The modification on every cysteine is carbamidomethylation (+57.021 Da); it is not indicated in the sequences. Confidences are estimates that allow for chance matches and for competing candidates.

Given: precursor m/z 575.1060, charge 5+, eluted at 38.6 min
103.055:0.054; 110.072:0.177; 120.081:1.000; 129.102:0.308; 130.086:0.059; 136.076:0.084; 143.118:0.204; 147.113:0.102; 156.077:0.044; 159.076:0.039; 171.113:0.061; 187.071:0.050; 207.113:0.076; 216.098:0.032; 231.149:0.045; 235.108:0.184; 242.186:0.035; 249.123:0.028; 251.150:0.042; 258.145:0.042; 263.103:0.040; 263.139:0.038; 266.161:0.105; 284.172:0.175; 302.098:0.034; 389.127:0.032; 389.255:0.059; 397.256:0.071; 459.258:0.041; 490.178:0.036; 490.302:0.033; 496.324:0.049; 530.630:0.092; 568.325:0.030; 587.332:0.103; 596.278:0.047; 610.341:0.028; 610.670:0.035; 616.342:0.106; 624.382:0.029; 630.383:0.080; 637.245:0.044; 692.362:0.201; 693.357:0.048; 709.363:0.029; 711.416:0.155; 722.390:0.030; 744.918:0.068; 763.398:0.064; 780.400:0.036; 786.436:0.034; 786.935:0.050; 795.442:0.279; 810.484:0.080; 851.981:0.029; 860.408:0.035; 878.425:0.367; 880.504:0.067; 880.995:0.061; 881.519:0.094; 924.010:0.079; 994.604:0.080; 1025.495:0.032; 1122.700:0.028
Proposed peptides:
* KIFTSDADFSGITNDHKLAVSQVIHK (prob. 99%)
PTMs: none
Molecular formula: C128H203N35O40
Calculated monoisotopic mass: 2870.4927 Da
Explained intensity: 87%
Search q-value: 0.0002
Ion assignments:
ion	m/z
imm. H	110.07
imm. F	120.08
y1-H2O	129.10
y1-NH3	130.09
internal GI-CO	143.12
y1	147.11
internal DA-CO	159.08
internal GI	171.11
internal DA	187.07
internal FS-CO	207.11
internal TN	216.10
internal FS	235.11
b2	242.19
internal FT	249.12
internal IH	251.15
internal SGI	258.15
internal DF	263.10
y2-H2O	266.16
y2	284.17
internal DAD	302.10
b3	389.26
y3	397.26
b4	490.30
y4	496.32
y14 3+	530.63
y15 3+	568.33
y16 3+	587.33
y17 3+	616.34
y5	624.38
y11 2+	630.38
b6	692.36
y6	711.42
y13 2+	744.92
b7	763.40
y14-H2O 2+	786.44
y14-NH3 2+	786.94
y14 2+	795.44
y7	810.48
y15 2+	851.98
b8-H2O	860.41
b8	878.43
y8	881.52
y17 2+	924.01
y9	994.60
b9	1025.50
y10	1122.70

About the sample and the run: Proteins were subjected to digestion with trypsin. Instrument used: Q Exactive HF-X.